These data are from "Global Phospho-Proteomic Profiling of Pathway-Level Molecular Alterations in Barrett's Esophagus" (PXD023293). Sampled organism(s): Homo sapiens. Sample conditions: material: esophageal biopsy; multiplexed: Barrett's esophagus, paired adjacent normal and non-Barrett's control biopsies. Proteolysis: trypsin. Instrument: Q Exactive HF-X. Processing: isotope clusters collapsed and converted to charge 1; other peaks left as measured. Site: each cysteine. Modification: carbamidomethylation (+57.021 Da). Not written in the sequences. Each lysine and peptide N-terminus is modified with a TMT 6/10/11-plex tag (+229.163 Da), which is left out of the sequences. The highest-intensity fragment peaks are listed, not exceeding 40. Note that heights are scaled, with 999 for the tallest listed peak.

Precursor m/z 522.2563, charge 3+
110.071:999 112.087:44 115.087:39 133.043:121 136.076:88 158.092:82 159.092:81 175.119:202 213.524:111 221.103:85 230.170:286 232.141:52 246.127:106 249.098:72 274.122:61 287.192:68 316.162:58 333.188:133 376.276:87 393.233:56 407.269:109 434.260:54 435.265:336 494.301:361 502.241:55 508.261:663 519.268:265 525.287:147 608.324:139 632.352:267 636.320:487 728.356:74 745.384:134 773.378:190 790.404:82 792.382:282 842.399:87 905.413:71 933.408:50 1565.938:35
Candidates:
#1 YDQHCLWTGR	0.99
Elemental formula: C66[13C]4H102N19[15N]O19S
Error: +1.0 ppm
Share of listed intensity explained: 74%
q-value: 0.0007
Species: Homo sapiens
Order not fixed by the main ion series: none
Explained peaks:
- 110.071: imm(H)
- 112.087: imm(R-NH3)
- 133.043: imm(C(cam))
- 136.076: imm(Y)
- 158.092: y1-NH3
- 159.092: imm(W)
- 175.119: y1
- 230.170: whole tag
- 232.141: y2
- 246.127: int(CL-CO)
- 274.122: int(CL)
- 316.162: y3-NH3
- 333.188: y3
- 393.233: b1
- 502.241: y4-NH3
- 508.261: b2
- 519.268: y4
- 608.324: a3
- 632.352: y5
- 636.320: b3
- 745.384: a4
- 773.378: b4
- 792.382: y6
- 905.413: a5
- 933.408: b5